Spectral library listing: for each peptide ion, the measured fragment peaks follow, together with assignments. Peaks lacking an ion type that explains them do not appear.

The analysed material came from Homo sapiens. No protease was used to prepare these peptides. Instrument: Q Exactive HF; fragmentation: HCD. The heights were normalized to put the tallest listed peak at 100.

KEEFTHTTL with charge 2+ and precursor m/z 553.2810
> 84.081/100 (K-NH3 immonium)
> 86.097/34 (L/I immonium)
> 102.056/9 (E immonium)
> 110.072/32 (H immonium)
> 132.102/12 (y1)
> 185.092/14 (int. TT-H2O)
> 203.103/29 (int. TT)
> 233.150/39 (y2)
> 239.114/17 (int. TH)
> 240.134/26 (b2-H2O)
> 241.119/10 (b2-NH3)
> 378.173/10 (b6-NH3++)
> 386.686/30 (b6++)
> 428.204/20 (b7-H2O++)
> 428.699/10 (b7-NH3++)
> 437.210/29 (b7++)
> 453.247/9 (y4-H2O)
> 471.257/13 (y4)
> 478.728/47 (b8-H2O++)
> 487.732/18 (b8++)
> 544.276/31 (parent-H2O++)
> 754.356/10 (b6-H2O)
> 772.363/21 (b6)
> 830.405/13 (y7-H2O)
> 848.413/10 (y7)
> 959.445/14 (y8-H2O)
> 977.459/14 (y8)
Chance of being right: 99%

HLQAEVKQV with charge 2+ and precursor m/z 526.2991
> 84.045/22 (E-H2O immonium)
> 84.081/48 (K-NH3 immonium)
> 86.097/26 (L/I immonium)
> 101.071/38 (Q immonium)
> 102.056/17 (E immonium)
> 110.072/89 (H immonium)
> 118.087/25 (y1)
> 173.092/34 (int. AE-CO)
> 201.087/28 (int. AE)
> 223.156/68 (a2)
> 228.135/62 (y2-H2O)
> 229.119/46 (y2-NH3)
> 246.145/32 (y2)
> 251.151/100 (b2)
> 329.146/12 (int. QAE)
> 361.198/27 (b3-H2O)
> 374.240/18 (y3)
> 379.209/13 (b3)
> 428.215/13 (int. QAEV)
> 450.246/19 (b4)
> 458.754/40 (b8-H2O++)
> 467.759/38 (b8++)
> 517.784/15 (parent-NH3++)
> 579.289/58 (b5)
> 650.363/12 (a6)
> 678.358/62 (b6)
> 801.449/11 (y7)
> 806.452/35 (b7)
Chance of being right: 99%